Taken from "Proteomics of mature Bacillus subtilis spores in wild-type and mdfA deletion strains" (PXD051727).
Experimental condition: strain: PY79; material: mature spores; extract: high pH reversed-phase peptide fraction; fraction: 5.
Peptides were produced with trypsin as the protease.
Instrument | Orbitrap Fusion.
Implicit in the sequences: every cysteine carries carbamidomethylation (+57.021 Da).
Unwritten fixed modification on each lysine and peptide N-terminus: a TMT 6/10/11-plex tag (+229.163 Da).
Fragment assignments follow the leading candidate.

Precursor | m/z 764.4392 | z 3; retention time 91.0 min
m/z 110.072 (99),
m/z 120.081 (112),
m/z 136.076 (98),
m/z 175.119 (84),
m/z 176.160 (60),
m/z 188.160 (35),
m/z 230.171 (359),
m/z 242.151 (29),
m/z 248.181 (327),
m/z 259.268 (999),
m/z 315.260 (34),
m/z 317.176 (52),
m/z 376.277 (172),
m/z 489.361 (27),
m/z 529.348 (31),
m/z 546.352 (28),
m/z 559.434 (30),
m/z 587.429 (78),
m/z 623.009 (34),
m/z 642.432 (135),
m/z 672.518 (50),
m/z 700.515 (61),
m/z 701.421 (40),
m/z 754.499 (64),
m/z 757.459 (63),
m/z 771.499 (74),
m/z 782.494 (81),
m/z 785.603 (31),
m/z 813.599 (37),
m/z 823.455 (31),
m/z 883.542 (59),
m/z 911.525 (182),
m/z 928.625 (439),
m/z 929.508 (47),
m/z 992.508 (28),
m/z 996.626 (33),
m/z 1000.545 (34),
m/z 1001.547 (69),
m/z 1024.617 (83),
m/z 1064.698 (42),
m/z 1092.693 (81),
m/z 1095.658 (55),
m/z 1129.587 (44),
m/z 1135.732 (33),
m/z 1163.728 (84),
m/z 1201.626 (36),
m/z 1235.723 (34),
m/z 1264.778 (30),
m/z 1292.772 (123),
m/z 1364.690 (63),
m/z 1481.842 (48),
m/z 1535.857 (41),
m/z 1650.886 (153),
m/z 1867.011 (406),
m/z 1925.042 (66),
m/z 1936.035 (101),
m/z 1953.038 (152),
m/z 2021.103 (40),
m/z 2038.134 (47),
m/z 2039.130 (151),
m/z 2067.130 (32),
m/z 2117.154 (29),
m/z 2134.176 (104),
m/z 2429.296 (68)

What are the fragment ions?
928.625 -> b4 | 230.171 -> tag ion | 642.432 -> y6 | 136.076 -> imm. Y | 175.119 -> y1 | 587.429 -> b1 | 757.459 -> y7 | 700.515 -> b2 | 672.518 -> a2 | 929.508 -> y9 | 1129.587 -> y11 | 813.599 -> b3 | 1000.545 -> y10 | 785.603 -> a3 | 529.348 -> y5 | 559.434 -> a1 | 242.151 -> int. IGA | 546.352 -> b5 2+

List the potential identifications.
{"KLLDYAEAGDN[+0.9840]IGALLR": "high, 99%"}

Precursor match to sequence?
m/z calculated: 764.4386. Resulting error: +0.8 ppm.